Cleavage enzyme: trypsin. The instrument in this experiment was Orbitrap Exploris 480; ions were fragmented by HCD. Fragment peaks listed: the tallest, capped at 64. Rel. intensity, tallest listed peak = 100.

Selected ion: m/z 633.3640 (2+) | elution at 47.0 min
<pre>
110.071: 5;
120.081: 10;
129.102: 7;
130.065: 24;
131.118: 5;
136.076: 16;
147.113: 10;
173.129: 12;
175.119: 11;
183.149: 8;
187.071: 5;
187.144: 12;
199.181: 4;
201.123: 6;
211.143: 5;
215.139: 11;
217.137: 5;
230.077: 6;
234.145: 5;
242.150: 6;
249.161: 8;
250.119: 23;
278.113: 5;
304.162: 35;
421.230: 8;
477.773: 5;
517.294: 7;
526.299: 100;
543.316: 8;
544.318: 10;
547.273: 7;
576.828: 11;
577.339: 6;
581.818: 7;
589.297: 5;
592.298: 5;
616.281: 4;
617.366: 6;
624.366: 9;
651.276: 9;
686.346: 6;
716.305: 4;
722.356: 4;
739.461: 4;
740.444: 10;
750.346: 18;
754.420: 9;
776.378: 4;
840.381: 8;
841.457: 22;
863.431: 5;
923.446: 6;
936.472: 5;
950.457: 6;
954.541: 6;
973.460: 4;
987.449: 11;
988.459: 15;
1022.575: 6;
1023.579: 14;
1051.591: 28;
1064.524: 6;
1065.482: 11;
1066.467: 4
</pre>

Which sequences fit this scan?
LTPLSHEIISR
Match confidence: 99%

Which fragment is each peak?
y(1) at 175.119, y(5) at 617.366, y(6) at 754.420, y(7) at 841.457, y(7)++ at 421.230, y(8) at 954.541, y(8)++ at 477.773, y(9) at 1051.591, y(9)++ at 526.299, y(10)++ at 576.828, b(2) at 215.139, y(9)-H2O++ at 517.294, a(2) at 187.144, p-H2O++ at 624.366, imm(H) at 110.071